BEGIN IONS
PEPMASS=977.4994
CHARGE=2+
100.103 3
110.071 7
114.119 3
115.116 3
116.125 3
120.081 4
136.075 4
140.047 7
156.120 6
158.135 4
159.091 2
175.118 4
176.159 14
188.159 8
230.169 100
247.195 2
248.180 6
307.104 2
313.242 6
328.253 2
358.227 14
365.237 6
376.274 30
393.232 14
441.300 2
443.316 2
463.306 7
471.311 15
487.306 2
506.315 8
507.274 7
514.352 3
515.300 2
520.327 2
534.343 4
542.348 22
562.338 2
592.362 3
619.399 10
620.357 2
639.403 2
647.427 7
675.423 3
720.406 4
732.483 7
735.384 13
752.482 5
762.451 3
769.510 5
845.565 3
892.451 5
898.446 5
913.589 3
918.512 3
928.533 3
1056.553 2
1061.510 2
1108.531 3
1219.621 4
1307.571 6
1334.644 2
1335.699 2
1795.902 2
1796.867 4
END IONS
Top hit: [+229.1629]-YNIDYYMDLASK[+229.1629]
Match probability: 0.90
Calculated monoisotopic mass: 1952.9959 Da
Mass error: -6.0 ppm
Explained intensity: 49%
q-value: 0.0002
Taxon: Nematostella vectensis
Fragment matches: Y immonium = 136.075, intact tag = 230.169, a1 = 365.237, y1 = 376.274, b1 = 393.232, y2 = 463.306, b2 = 507.274, y3 = 534.343, a3 = 592.362, b3 = 620.357, y4 = 647.427, b4 = 735.384, y5 = 762.451, b5 = 898.446, y7 = 1056.553, b6 = 1061.510, y8 = 1219.621, b8 = 1307.571, y9 = 1334.644

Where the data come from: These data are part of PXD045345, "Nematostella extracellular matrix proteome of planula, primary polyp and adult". organism=Nematostella vectensis. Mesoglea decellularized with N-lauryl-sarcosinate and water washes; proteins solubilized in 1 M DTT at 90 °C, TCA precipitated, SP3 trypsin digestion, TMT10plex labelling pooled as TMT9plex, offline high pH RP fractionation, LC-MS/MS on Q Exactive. Sample conditions: material: decellularized mesoglea (extracellular matrix). For digestion, trypsin was used. Spectrometer: Q Exactive.